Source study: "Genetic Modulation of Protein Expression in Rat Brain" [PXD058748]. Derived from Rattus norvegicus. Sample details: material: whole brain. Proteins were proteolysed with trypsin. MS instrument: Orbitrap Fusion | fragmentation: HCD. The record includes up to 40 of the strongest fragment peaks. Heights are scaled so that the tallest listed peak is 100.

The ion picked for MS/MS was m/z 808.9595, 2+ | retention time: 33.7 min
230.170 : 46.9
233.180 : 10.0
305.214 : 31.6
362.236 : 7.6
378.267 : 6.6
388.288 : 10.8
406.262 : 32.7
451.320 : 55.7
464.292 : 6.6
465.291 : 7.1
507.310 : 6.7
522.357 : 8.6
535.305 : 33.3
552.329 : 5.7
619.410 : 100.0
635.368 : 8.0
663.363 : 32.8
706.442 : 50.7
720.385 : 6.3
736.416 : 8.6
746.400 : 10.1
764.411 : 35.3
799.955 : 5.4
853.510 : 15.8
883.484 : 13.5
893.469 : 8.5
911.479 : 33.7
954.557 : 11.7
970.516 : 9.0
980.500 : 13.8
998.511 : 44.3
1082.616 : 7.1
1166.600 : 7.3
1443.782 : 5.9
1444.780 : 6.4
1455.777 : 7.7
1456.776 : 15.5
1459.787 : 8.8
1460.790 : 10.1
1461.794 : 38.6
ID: [TMTpro]-TEQTFSPAK[TMTpro] (99%)
Formula: C60[13C]14H119N13[15N]4O22; Calculated mass: 1615.9067 Da; Share of listed intensity explained: 75%; Bonds covered: 8 of 8; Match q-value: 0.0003; Measured neutral mass: 1615.904 Da; Order not fixed by the main ion series: none
Peaks accounted for: 305.214 cleaved tag; 378.267 a1; 406.262 b1; 451.320 y1; 507.310 a2; 522.357 y2; 535.305 b2; 619.410 y3; 635.368 a3; 663.363 b3; 706.442 y4; 736.416 a4; 746.400 b4-H2O; 764.411 b4; 799.955 p-H2O++; 853.510 y5; 883.484 a5; 893.469 b5-H2O; 911.479 b5; 954.557 y6; 970.516 a6; 980.500 b6-H2O; 998.511 b6; 1082.616 y7; 1166.600 b8